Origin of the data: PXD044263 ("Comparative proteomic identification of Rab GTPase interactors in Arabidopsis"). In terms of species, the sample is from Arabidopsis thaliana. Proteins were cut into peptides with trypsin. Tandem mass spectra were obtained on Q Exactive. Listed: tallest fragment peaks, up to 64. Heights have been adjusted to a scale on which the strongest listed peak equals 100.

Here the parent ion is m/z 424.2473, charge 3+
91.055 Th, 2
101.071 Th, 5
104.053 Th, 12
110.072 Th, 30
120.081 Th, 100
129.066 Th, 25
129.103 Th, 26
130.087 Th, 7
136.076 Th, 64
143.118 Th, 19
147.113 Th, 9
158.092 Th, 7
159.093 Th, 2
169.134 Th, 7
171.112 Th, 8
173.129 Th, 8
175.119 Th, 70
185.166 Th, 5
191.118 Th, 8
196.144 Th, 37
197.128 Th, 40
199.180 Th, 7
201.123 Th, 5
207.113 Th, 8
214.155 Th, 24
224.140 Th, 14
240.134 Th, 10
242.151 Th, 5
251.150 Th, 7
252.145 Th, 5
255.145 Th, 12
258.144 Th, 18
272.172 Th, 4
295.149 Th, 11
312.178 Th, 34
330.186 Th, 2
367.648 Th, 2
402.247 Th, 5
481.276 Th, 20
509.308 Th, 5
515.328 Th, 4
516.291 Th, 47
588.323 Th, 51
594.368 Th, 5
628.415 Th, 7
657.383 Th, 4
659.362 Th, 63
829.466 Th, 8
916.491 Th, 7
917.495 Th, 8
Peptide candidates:
1. QILSGLAYLHR (very strong)
Mods: none
Chemical formula: C58H95N17O15
Theoretical neutral mass: 1269.7194 Da
Precursor error: +0.6 ppm
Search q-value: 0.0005
Protein's organism: Arabidopsis thaliana
Precursor neutral mass: 1269.720 Da
Order not fixed by the main ion series: Q1-I2, G5-L6, Y8-L9
Peak identities:
101.071 a1
110.072 immonium H
136.076 immonium Y
143.118 internal GL-CO
158.092 y1-NH3
171.112 internal GL
173.129 internal LS-CO
175.119 y1
201.123 internal LS
214.155 a2
224.140 b2-H2O
240.134 internal LSG-H2O
242.151 b2
251.150 internal LH
258.144 internal LSG
295.149 y2-NH3
312.178 y2
330.186 y5++
481.276 b5-H2O
588.323 y4
594.368 b6-H2O
659.362 y5
829.466 y7
916.491 y8
917.495 y8 isotope